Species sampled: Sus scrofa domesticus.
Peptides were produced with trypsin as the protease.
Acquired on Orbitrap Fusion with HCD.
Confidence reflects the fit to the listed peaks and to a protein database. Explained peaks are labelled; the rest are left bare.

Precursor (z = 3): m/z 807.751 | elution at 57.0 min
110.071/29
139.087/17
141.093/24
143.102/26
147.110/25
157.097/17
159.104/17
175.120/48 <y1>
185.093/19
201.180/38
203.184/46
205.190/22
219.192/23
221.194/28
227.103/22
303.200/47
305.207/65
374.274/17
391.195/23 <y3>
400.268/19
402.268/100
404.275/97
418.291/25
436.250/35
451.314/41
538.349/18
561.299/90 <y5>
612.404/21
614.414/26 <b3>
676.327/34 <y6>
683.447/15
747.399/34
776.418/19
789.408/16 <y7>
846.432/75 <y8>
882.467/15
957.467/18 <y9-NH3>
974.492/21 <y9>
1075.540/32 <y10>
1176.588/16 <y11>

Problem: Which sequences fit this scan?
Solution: [+304.2054]-VPLAGTDGETTTQGLDGLSER
Confidence in the match: almost certain

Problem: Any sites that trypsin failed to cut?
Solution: Missed sites: 0.

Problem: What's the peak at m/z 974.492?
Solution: m/z 974.492 represents y9, namely the last 9 residues (QGLDGLSER), charge 1+.